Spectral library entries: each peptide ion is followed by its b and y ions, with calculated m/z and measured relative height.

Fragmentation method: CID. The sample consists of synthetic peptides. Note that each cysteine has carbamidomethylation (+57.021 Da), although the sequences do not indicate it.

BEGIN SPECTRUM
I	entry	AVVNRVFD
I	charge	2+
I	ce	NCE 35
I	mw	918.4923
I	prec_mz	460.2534
m/z|I|Ion
134.045|10|y1
171.113|290|b2
270.181|90|b3
270.666|20|b5²⁺
281.113|580|y2
320.200|50|b6²⁺
375.201|520|y6²⁺
380.182|450|y3
384.224|20|b4
393.735|530|b7²⁺
424.735|90|y7²⁺
536.283|50|y4
540.325|100|b5
639.394|730|b6
650.326|310|y5
749.394|1000|y6
786.462|230|b7
END SPECTRUM

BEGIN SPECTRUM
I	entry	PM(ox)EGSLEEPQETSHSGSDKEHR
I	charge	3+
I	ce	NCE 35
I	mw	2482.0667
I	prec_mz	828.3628
m/z|I|Ion
245.095|40|b2
312.178|180|y2
374.138|90|b3
431.159|70|b4
441.220|40|y3
458.218|20|y8²⁺
518.192|40|b5
526.747|80|y9²⁺
569.315|280|y4
570.263|100|y10²⁺
620.787|80|y11²⁺
631.276|50|b6
684.342|20|y5
685.308|90|y12²⁺
749.337|50|y13²⁺
760.318|90|b7
771.374|130|y6
784.830|100|b14²⁺
797.864|760|y14²⁺
862.385|230|y15²⁺
889.361|140|b8
900.373|30|b17²⁺
915.428|160|y8
926.906|340|y16²⁺
957.887|230|b18²⁺
983.448|230|y17²⁺
1021.934|80|b19²⁺
1026.964|110|y18²⁺
1052.487|60|y9
1055.475|590|y19²⁺
1086.455|200|b20²⁺
1114.472|20|b10
1119.997|1000|y20²⁺
1139.519|80|y10
1154.985|120|b21²⁺
1193.514|90|y21²⁺
1240.567|40|y11
1243.515|30|b11
1344.562|20|b12
1369.609|20|y12
1431.594|20|b13
1594.720|10|y14
END SPECTRUM

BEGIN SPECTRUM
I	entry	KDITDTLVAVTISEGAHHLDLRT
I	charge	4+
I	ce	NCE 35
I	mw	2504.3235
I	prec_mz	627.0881
m/z|I|Ion
229.634|10|b4²⁺
357.213|10|b3
377.714|10|y6²⁺
389.251|160|y3
394.213|20|b7²⁺
412.542|10|y11³⁺
443.748|70|b8²⁺
446.243|20|y7²⁺
450.237|30|y12³⁺
458.261|20|b4
479.266|120|b9²⁺
481.762|60|y8²⁺
483.920|100|y13³⁺
504.278|40|y4
510.273|160|y9²⁺
516.943|140|y14³⁺
528.800|50|b10²⁺
540.622|110|y15³⁺
573.288|130|b5
574.794|170|y10²⁺
579.324|140|b11²⁺
584.644|30|b17³⁺
611.339|80|y17³⁺
617.362|130|y5
618.310|450|y11²⁺
635.866|10|b12²⁺
645.022|20|y18³⁺
668.025|20|b19³⁺
674.336|380|b6
679.382|20|b13²⁺
683.364|30|y19³⁺
706.367|80|b20³⁺
717.046|50|y20³⁺
725.376|1000|y13²⁺
743.904|30|b14²⁺
754.421|70|y6
772.414|40|b15²⁺
774.910|430|y14²⁺
787.420|280|b7
793.083|110|y22³⁺
807.933|20|b16²⁺
810.429|600|y15²⁺
859.963|180|y16²⁺
876.462|20|b17²⁺
886.488|190|b8
891.480|30|y7
916.505|10|y17²⁺
957.525|200|b9
1019.538|10|y9
1024.542|30|y19²⁺
1056.594|60|b10
1059.047|10|b20²⁺
1075.066|60|y20²⁺
1157.641|10|b11
END SPECTRUM

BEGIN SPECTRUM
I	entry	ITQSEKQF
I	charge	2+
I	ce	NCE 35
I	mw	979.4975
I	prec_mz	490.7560
m/z|I|Ion
166.086|300|y1
215.139|320|b2
276.145|120|y4²⁺
294.145|120|y2
343.198|100|b3
344.187|60|b6²⁺
383.690|540|y6²⁺
408.217|400|b7²⁺
422.240|160|y3
430.230|140|b4
434.214|240|y7²⁺
551.282|120|y4
559.272|120|b5
638.314|700|y5
687.367|260|b6
766.373|900|y6
815.426|1000|b7
867.421|180|y7
END SPECTRUM

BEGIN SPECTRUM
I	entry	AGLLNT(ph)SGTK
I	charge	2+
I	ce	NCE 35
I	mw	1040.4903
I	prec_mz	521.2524
m/z|I|Ion
242.150|430|b3
248.160|40|y2
305.182|120|y3
355.234|220|b4
392.214|220|y4
400.681|130|y7²⁺
457.223|870|y8²⁺
469.277|90|b5
485.734|200|y9²⁺
573.228|170|y5
650.291|10|b6
687.271|1000|y6
800.355|640|y7
895.392|30|b9
913.439|40|y8
END SPECTRUM

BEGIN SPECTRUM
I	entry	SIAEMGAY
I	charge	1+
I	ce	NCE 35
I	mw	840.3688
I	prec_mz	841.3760
m/z|I|Ion
272.160|13|b3
310.140|13|y3
401.203|65|b4
441.180|182|y4
532.244|156|b5
570.223|117|y5
589.265|143|b6
641.260|221|y6
660.302|1000|b7
END SPECTRUM

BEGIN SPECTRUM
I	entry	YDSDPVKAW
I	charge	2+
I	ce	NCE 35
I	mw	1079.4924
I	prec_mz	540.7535
m/z|I|Ion
205.097|240|y1
252.152|20|y4²⁺
276.134|170|y2
279.098|500|b2
300.679|40|y5²⁺
366.130|100|b3
401.708|30|y7²⁺
403.190|50|b7²⁺
404.229|150|y3
438.709|90|b8²⁺
459.222|10|y8²⁺
481.157|570|b4
503.298|50|y4
578.209|20|b5
600.350|1000|y5
677.278|130|b6
715.377|140|y6
802.409|730|y7
805.373|200|b7
876.410|420|b8
917.436|70|y8
END SPECTRUM

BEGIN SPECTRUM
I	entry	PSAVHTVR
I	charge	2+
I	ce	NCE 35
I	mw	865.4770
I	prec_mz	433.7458
m/z|I|Ion
175.119|164|y1
185.092|137|b2
256.129|356|b3
274.187|68|y2
306.185|41|y5²⁺
341.703|397|y6²⁺
346.690|27|b7²⁺
355.198|288|b4
375.235|301|y3
385.219|603|y7²⁺
492.257|123|b5
512.294|1000|y4
593.304|27|b6
611.362|343|y5
682.399|438|y6
692.373|68|b7
769.432|301|y7
END SPECTRUM

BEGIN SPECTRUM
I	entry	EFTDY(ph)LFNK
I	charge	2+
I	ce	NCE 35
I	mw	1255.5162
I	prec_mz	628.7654
m/z|I|Ion
261.156|240|y2
277.118|80|b2
378.166|20|b3
408.224|530|y3
440.186|10|y6²⁺
490.710|1000|y7²⁺
493.193|30|b4
521.308|430|y4
564.244|50|y8²⁺
736.223|30|b5
764.338|330|y5
849.307|40|b6
879.365|480|y6
980.412|490|y7
996.375|60|b7
1110.418|40|b8
END SPECTRUM